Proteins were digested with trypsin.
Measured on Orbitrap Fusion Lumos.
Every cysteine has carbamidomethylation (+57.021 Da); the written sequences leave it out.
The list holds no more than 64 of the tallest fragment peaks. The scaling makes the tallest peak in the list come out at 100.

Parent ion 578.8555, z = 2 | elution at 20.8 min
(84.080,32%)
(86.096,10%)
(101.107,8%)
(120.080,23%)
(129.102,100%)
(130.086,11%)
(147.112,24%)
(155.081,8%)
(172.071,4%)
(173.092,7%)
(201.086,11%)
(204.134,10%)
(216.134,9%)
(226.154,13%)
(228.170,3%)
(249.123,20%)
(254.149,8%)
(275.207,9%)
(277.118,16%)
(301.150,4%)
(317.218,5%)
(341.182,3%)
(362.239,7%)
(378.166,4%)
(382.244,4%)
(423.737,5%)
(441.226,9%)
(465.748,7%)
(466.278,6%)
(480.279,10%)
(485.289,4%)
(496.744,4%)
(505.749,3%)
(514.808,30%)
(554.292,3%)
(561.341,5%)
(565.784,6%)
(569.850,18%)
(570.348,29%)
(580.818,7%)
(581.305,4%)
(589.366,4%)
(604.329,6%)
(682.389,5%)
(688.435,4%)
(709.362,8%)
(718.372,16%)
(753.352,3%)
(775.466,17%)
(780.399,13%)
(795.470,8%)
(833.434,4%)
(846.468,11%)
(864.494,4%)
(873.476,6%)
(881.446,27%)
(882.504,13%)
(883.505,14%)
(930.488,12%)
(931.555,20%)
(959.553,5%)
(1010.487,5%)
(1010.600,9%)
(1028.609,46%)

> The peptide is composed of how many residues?
Residues: 11.

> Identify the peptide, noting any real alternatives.
KPGVSVNLSKK (confidence 0.99)

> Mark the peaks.
84.08: imm(K-NH3) | 86.10: imm(L/I) | 101.11: a1 | 129.10: y1-H2O | 130.09: y1-NH3 | 147.11: y1 | 226.15: b2 | 254.15: int(PGV) | 275.21: y2 | 301.15: int(SVN) | 341.18: int(PGVS) | 362.24: y3 | 382.24: b4 | 466.28: y9 2+ | 514.81: y10 2+ | 554.29: int(PGVSVN) | 569.85: precursor-H2O 2+ | 589.37: y5 | 682.39: b7 | 688.44: y6 | 775.47: y7 | 795.47: b8 | 864.49: b9-H2O | 882.50: b9 | 883.51: b9 isotope | 931.56: y9 | 1010.60: b10 | 1028.61: y10

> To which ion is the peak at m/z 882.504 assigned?
You are looking at b9 at m/z 882.504, which corresponds to the first 9 residues (KPGVSVNLS), charge 1+.

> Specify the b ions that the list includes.
b2, b4, b7, b8, b9 and b10.

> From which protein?
Outer membrane protein beta-barrel domain-containing protein (CUB97_03415, A0A2M8M872), residues 130 to 140 (not unique: other genes encoding it, 3).